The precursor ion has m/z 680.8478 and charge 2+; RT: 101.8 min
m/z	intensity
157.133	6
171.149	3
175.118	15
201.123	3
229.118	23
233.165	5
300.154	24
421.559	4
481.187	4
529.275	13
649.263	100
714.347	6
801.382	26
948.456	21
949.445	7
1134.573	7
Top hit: LDALFSGQPGAER
Confidence: 99%
Could also be: -
Modified residues: none
Monoisotopic mass: 1359.6783 Da
Bonds covered: 7 of 12
Protein: RecBCD enzyme subunit RecB (recB, Q9HWB6)
Residues: 1233-1245
Taxon: Pseudomonas aeruginosa
Measured neutral mass: 1359.681 Da
Residues whose order the peaks leave open: L1-D2, G7-Q8, P9-E12
Peak labels: y1 at 175.118; a2 at 201.123; b2 at 229.118; b3 at 300.154; y5 at 529.275; y7 at 714.347; y8 at 801.382; y9 at 948.456

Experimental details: Sample organism: Pseudomonas aeruginosa PAO1. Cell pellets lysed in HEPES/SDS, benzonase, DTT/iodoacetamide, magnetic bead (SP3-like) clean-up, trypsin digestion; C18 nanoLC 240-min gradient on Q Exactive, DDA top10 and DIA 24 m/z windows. Digestion was done with trypsin. The data come from Q Exactive.